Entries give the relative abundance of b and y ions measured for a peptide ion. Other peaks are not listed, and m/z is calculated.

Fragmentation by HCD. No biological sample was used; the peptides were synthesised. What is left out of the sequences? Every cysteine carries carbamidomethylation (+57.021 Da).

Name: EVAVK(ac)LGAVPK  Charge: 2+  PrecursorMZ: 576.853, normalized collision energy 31
147.113/8 = y1;
229.118/17 = b2;
244.166/100 = y2;
300.155/15 = b3;
343.234/8 = y3;
377.745/6 = y7 2+;
399.224/4 = b4;
414.271/2 = y4;
427.279/7 = y8 2+;
462.797/3 = y9 2+;
471.293/19 = y5;
512.332/2 = y10 2+;
569.329/4 = b5;
584.377/25 = y6;
682.413/3 = b6;
739.435/2 = b7;
754.482/32 = y7;
810.472/7 = b8;
853.551/15 = y8;
909.540/2 = b9;
924.588/26 = y9

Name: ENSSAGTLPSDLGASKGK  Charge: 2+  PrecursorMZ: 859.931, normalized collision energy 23
204.134/8 = y2;
244.093/3 = b2;
331.125/2 = b3;
332.229/2 = y3;
418.157/3 = b4;
419.261/6 = y4;
489.194/6 = b5;
490.298/1 = y5;
546.215/2 = b6;
547.320/8 = y6;
615.838/1 = y13 2+;
647.263/6 = b7;
651.357/4 = y14 2+;
660.404/22 = y7;
694.873/7 = y15 2+;
738.389/17 = y16 2+;
760.347/21 = b8;
775.431/1 = y8;
795.410/8 = y17 2+;
959.516/100 = y10;
1059.459/11 = b11;
1072.600/20 = y11;
1173.647/8 = y12;
1230.669/26 = y13;
1301.706/8 = y14;
1388.738/3 = y15;
1515.729/2 = b16

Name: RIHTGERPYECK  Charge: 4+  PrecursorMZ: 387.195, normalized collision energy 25
147.113/13 = y1;
204.129/54 = b3 2+;
254.653/13 = b4 2+;
270.192/34 = b2;
284.160/4 = b7 3+;
307.143/30 = y2;
348.655/7 = y5 2+;
370.865/6 = b9 3+;
380.510/24 = y9 3+;
407.251/46 = b3;
413.879/18 = b10 3+;
426.705/4 = y6 2+;
436.186/5 = y3;
467.223/33 = b11 3+;
491.227/16 = y7 2+;
519.737/92 = y8 2+;
555.794/10 = b9 2+;
570.261/100 = y9 2+;
599.249/3 = y4;
620.315/34 = b10 2+;
696.302/9 = y5

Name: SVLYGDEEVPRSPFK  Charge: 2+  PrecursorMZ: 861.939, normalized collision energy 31
147.113/14 = y1;
187.108/74 = b2;
294.181/4 = y2;
300.192/63 = b3;
391.234/8 = y3;
463.255/6 = b4;
478.266/5 = y4;
544.790/4 = y9 2+;
602.304/3 = y10 2+;
630.815/8 = y11 2+;
634.367/3 = y5;
712.346/36 = y12 2+;
731.420/100 = y6;
764.346/4 = b7;
768.888/33 = y13 2+;
818.422/4 = y14 2+;
830.488/27 = y7;
893.389/5 = b8;
959.531/19 = y8;
1088.573/25 = y9;
1203.600/14 = y10;
1260.622/68 = y11;
1423.685/33 = y12;
1536.769/7 = y13

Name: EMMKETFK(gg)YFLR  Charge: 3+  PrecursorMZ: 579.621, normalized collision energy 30
175.119/13 = y1;
261.090/5 = b2;
288.203/13 = y2;
299.671/3 = y4 2+;
420.740/15 = y5 2+;
435.271/39 = y3;
494.274/7 = y6 2+;
520.226/1 = b4;
544.798/2 = y7 2+;
570.265/1 = b8 2+;
598.335/100 = y4;
609.319/2 = y8 2+;
649.268/2 = b5;
673.367/21 = y9 2+;
738.887/30 = y10 2+;
750.316/3 = b6;
804.407/6 = y11 2+;
840.473/20 = y5;
897.384/8 = b7;
987.541/3 = y6;
1088.589/4 = y7;
1217.631/6 = y8